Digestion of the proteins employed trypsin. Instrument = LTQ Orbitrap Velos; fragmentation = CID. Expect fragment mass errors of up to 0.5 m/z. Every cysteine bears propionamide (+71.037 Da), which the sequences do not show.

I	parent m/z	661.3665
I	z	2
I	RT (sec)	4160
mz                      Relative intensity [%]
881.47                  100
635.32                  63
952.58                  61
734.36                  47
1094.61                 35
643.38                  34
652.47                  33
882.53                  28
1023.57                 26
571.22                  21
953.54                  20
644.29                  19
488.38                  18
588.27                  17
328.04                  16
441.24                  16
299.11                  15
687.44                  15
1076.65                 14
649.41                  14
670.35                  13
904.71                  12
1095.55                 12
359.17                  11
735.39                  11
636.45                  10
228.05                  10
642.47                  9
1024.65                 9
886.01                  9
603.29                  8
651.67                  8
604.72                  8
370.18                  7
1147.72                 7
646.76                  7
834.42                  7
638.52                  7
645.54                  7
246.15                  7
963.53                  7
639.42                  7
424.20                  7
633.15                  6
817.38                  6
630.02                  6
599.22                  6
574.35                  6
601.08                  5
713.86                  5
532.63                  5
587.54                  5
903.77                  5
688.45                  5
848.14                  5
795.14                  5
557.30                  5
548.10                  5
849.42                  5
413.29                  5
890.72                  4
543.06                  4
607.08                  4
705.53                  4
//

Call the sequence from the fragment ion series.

The precursor sits at m/z 661.3665 with charge 2+, so the neutral mass is 1320.718 Da.

From a start of water plus a proton (19.018), the y ions read from the C-terminal end:
y2 246.15: +227.13 = a gap (could be A + R, or K/Q + V, or L/I + N, in either order)
y3 359.17: +113.02 = L/I
y4 488.38: +129.21 = E
y5 635.32: +146.94 = F
y6 734.36: +99.04 = V
y7 881.47: +147.11 = F
y8 952.58: +71.11 = A
y9 1023.57: +70.99 = A
y10 1094.61: +71.04 = A
Spacing between the final y ion and MH+: 227.12 = a gap (could be A + R, or K/Q + V, or L/I + N, in either order)

The b series is read from the N-terminus and starts from a proton (1.007):
b2 228.05: +227.04 = a gap (could be A + R, or K/Q + V, or L/I + N, in either order)
b3 299.11: +71.06 = A
b4 370.18: +71.07 = A
b5 441.24: +71.06 = A
b6 588.27: +147.03 = F
b7 687.44: +99.17 = V
b8 834.42: +146.98 = F
b9 963.53: +129.11 = E
b10 1076.65: +113.12 = L/I
b11 1147.72: +71.07 = A
Subtract the last b ion from the whole peptide (MH+, less water): 156.00 = R

From these steps alone: <gap 227.04>AAAFVFELAR. L is written for L/I.

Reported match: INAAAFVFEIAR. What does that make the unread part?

IN weighs 227.127, for the gap of 227.04.
Calculated mass 1320.719 Da; observed 1320.718 Da.

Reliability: 99%
Explained peaks: 246.15 = y_2+ | 359.17 = y_3+ | 488.38 = y_4+ | 635.32 = y_5+ | 734.36 = y_6+ | 881.47 = y_7+ | 952.58 = y_8+ | 1023.57 = y_9+ | 1094.61 = y_10+ | 228.05 = b_2+ | 299.11 = b_3+ | 370.18 = b_4+ | 441.24 = b_5+ | 588.27 = b_6+ | 687.44 = b_7+ | 834.42 = b_8+ | 963.53 = b_9+ | 1076.65 = b_10+ | 1147.72 = b_11+ | 424.20 = b_5-NH3+ | 571.22 = b_6-NH3+ | 670.35 = b_7-NH3+ | 817.38 = b_8-NH3+ | 413.29 = a_5+ | 652.47 = prec-H2O++ | 636.45 = y_5+ isotope | 688.45 = b_7+ isotope | 735.39 = y_6+ isotope | 882.53 = y_7+ isotope | 953.54 = y_8+ isotope | 1024.65 = y_9+ isotope | 1095.55 = y_10+ isotope